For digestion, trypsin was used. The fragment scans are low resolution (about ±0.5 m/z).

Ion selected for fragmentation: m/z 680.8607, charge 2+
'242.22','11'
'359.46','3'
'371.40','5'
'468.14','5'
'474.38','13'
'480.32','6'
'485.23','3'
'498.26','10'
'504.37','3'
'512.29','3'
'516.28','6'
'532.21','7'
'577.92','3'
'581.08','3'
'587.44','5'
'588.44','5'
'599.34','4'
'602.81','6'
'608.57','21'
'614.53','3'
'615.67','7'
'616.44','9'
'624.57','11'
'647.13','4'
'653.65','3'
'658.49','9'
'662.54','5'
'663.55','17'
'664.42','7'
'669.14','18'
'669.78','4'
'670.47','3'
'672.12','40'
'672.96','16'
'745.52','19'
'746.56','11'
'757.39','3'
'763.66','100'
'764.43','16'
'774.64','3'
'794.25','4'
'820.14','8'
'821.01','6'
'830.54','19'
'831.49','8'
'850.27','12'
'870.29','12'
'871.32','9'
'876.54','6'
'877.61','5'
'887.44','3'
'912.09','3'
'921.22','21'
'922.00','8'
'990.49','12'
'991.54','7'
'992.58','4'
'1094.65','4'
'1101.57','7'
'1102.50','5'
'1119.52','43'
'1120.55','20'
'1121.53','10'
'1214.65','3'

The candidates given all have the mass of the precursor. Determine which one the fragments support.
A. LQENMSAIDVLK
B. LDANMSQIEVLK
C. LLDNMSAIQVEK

Option A, LQENMSAIDVLK.

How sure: 99%
Assignments:
1119.52 → y_10
672.12 → prec-H2O++
1120.55 → y_10 13C
745.52 → y_7
474.38 → y_4
990.49 → y_9
746.56 → y_7 13C
242.22 → b_2
624.57 → y_11++
616.44 → b_5
658.49 → y_6
1101.57 → b_10
991.54 → y_9 13C
876.54 → y_8
587.44 → y_5
371.40 → b_3
1102.50 → b_10 13C
599.34 → b_5-NH3
485.23 → b_4
359.46 → y_3
757.39 → b_7-NH3
1214.65 → b_11
887.44 → b_8